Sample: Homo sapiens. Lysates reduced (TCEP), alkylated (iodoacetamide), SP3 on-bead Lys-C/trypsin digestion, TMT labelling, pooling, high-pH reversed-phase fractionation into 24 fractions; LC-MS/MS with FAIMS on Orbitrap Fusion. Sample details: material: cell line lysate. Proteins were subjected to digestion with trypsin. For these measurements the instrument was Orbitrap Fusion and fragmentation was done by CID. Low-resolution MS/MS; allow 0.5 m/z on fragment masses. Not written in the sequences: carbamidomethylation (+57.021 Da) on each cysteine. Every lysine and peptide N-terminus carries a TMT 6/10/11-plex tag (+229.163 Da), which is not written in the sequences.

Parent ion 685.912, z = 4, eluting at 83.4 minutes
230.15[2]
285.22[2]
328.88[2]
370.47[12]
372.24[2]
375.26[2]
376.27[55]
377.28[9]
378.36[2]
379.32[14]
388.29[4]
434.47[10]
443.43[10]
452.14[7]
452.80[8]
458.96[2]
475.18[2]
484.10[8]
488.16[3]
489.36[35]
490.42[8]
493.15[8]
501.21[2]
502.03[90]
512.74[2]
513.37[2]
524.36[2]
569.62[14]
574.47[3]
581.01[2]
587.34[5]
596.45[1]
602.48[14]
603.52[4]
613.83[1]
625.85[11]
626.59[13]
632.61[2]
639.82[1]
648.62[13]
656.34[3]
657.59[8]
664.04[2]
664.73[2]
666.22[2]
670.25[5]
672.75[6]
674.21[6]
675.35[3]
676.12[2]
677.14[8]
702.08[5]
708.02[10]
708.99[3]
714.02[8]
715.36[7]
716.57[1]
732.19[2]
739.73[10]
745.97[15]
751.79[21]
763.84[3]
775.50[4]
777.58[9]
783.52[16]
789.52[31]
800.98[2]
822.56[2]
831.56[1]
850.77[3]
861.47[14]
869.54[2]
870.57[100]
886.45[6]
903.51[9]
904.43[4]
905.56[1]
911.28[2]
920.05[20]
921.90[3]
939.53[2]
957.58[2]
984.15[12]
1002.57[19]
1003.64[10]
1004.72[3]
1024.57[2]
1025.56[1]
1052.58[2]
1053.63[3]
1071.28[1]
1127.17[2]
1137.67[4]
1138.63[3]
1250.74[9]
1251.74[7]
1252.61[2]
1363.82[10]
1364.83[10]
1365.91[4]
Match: AASQSTQVPTITEGVAAALLLLK (high, 99%)
Elemental formula: C117[13C]8H216N28[15N]2O37 | Matched intensity: 40% | Bonds covered: 12 of 22 | Source protein: Stalled ribosome sensor GCN1 (GCN1, Q92616)
Peak identities:
  376.27 y1
  489.36 y2
  602.48 y3
  715.36 y4
  664.04 y11(2+)
  920.05 y16(2+)
  372.24 b2
  587.34 b4
  674.21 b5
  775.50 b6
  903.51 b7
  1002.57 b8
  502.03 b8(2+)
  657.59 b11(2+)
  708.02 b12(2+)
  656.34 b5-H2O
  648.62 b11-H2O(2+)
  377.28 y1+i
  490.42 y2+i
  603.52 y3+i
  675.35 b5+i
  904.43 b7+i
  1003.64 b8+i